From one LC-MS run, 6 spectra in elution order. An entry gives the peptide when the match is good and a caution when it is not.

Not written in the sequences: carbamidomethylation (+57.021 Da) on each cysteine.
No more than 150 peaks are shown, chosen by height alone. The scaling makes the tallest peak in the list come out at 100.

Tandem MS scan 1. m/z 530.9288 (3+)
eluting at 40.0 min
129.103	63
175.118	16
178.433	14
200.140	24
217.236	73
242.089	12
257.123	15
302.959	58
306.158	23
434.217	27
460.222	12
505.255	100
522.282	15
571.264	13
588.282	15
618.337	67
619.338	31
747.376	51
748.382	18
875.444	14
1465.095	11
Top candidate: AKEMQQQELAQMR
Probability: 99%
Organism: Homo sapiens
Residues whose order the peaks leave open: A1-K2, E3-M4
Fragment annotation:
mz,ion
505.255,y4+
618.337,y5+
747.376,y6+
619.338,y5+ isotope
434.217,y3+
200.140,b2+
306.158,y2+
748.382,y6+ isotope
175.118,y1+
588.282,b5+
257.123,QQ internal
875.444,y7+
460.222,b4+

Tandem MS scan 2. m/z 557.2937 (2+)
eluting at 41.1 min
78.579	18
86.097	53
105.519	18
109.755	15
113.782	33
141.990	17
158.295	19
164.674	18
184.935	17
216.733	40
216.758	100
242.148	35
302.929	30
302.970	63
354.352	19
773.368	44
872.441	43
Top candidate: LQVGGFEHAR
Probability: 60%
Fragment annotation:
mz,ion
86.097,imm L/I
773.368,y7+
872.441,y8+
242.148,b2+

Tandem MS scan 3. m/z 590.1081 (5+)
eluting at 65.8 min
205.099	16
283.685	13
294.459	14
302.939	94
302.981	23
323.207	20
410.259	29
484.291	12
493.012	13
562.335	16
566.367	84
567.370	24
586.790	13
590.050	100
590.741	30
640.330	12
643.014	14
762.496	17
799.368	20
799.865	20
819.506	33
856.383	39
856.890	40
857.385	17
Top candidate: GPHFNPSAIHNFYDNIGFVGPVPPKPK
Probability: 60%
Fragment annotation:
mz,ion
566.367,y5+
856.890,b15++ isotope
856.383,b15++
819.506,y8+
410.259,y8++
567.370,y5+ isotope
799.368,b14++
323.207,PPK internal
799.865,b14++ isotope
762.496,y7+
857.385,b15++ 2nd isotope
205.099,GF internal
586.790,b11++
283.685,y5++

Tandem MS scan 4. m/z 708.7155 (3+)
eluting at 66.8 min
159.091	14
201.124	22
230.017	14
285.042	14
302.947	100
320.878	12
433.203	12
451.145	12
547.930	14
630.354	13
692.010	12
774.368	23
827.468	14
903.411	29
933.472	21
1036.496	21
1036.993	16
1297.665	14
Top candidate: DLSGVQKVPALLENQVEER
Probability: 60%
Fragment annotation:
mz,ion
903.411,y7+
774.368,y6+
201.124,a2+
1297.665,y11+
433.203,y3+

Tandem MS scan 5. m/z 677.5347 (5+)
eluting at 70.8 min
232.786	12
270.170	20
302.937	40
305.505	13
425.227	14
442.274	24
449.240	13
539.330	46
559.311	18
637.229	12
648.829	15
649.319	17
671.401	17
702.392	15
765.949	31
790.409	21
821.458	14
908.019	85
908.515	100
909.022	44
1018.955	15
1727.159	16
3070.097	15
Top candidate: FLKSGDAAIVDMVPGKPMCVESFSDYPPLGR
Probability: 60%
Fragment annotation:
mz,ion
539.330,y5+
442.274,y4+
790.409,b8+
270.170,y5++
702.392,y6+

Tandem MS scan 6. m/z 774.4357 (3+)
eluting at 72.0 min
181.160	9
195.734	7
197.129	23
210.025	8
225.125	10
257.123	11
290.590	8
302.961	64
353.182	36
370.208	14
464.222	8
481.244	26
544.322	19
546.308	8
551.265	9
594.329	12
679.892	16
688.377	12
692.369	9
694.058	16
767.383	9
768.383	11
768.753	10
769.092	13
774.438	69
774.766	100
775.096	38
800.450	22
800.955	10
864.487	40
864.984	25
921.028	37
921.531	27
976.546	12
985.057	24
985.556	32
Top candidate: (-17.03)-QLQQLQQLRDSGEKVVEIVK
Probability: 90%
Organism: Homo sapiens
Residues whose order the peaks leave open: Q1-L2, Q7-L8, R9-D10, S11-K20
Fragment annotation:
mz,ion
774.766,precursor+++ isotope
774.438,precursor+++
864.487,y15++
775.096,precursor+++ 2nd isotope
921.028,y16++
353.182,b3+
985.556,y17++ isotope
921.531,y16++ isotope
481.244,b4+
864.984,y15++ isotope
985.057,y17++
197.129,a2+
800.450,y14++
544.322,y10++
679.892,y12++
370.208,LQQ internal
769.092,precursor-NH3+++ isotope
594.329,b5+
976.546,y17-NH3++
257.123,QQ internal
800.955,y14++ isotope
225.125,b2+
768.753,precursor-NH3+++
464.222,b4-NH3+

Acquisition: The sample was sourced from Homo sapiens. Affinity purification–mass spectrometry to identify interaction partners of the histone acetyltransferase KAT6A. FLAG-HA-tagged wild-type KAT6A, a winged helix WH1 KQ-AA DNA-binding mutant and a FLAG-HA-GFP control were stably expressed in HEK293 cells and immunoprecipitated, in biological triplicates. Sample details: strain: HEK293; material: cells; extract: FLAG immunoprecipitation. Digestion was done with trypsin. Peptides were fragmented with HCD and the spectra were recorded on Q Exactive HF.